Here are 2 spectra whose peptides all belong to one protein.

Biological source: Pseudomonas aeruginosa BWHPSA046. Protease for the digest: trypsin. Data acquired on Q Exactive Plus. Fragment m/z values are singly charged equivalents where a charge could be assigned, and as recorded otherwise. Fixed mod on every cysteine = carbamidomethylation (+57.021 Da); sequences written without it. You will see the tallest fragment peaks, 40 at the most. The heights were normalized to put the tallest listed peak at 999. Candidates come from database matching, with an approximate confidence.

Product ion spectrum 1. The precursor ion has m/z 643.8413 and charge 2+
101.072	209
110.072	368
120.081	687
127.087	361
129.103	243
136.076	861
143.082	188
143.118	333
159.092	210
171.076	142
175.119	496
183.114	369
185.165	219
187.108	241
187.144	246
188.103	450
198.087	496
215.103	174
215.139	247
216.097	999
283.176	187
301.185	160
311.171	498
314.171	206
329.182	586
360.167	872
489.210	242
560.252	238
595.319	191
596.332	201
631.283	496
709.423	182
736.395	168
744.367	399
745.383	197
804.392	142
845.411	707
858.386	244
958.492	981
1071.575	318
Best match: NTILTLAAEHGF
Confidence in the match: firm, 99%
Marked peaks:
101.072	209	?
110.072	368	Imm-H
120.081	687	Imm-F
127.087	361	?
129.103	243	?
136.076	861	?
143.082	188	AA internal
143.118	333	?
159.092	210	?
171.076	142	?
175.119	496	?
183.114	369	?
185.165	219	?
187.108	241	?
187.144	246	TI-CO internal
188.103	450	a2
198.087	496	b2-H2O
215.103	174	?
215.139	247	TI internal
216.097	999	b2
283.176	187	?
301.185	160	a3
311.171	498	b3-H2O
314.171	206	?
329.182	586	b3
360.167	872	y3
489.210	242	y4
560.252	238	y5
595.319	191	?
596.332	201	?
631.283	496	y6
709.423	182	b7-H2O
736.395	168	?
744.367	399	y7
745.383	197	?
804.392	142	?
845.411	707	y8
858.386	244	?
958.492	981	y9
1071.575	318	y10

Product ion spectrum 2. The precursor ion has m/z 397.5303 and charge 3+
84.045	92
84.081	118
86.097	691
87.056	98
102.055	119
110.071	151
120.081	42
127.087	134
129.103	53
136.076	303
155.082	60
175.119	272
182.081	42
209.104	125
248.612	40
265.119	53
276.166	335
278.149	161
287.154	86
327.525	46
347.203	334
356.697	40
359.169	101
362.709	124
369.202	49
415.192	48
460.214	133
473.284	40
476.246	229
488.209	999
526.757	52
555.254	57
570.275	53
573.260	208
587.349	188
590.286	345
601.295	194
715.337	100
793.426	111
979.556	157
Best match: SRDEINEATR
Confidence in the match: firm, 99%
Marked peaks:
84.045	92	Imm-E-H2O
84.081	118	?
86.097	691	Imm-L/I
87.056	98	Imm-N
102.055	119	Imm-E
110.071	151	?
120.081	42	?
127.087	134	?
129.103	53	?
136.076	303	?
155.082	60	?
175.119	272	y1
182.081	42	?
209.104	125	?
248.612	40	?
265.119	53	?
276.166	335	y2
278.149	161	?
287.154	86	?
327.525	46	?
347.203	334	y3
356.697	40	?
359.169	101	b3
362.709	124	?
369.202	49	?
415.192	48	?
460.214	133	a4
473.284	40	?
476.246	229	y4
488.209	999	b4
526.757	52	?
555.254	57	?
570.275	53	?
573.260	208	y5-NH3
587.349	188	?
590.286	345	y5
601.295	194	b5
715.337	100	b6
793.426	111	?
979.556	157	?

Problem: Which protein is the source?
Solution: Branched-chain-amino-acid aminotransferase (ilvE, O86428).

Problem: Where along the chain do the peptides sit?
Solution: SRDEINEATR (76-85), NTILTLAAEHGF (223-234).

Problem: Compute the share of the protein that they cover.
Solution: Of the 307 residues in the protein, the peptides cover 22, or 7%.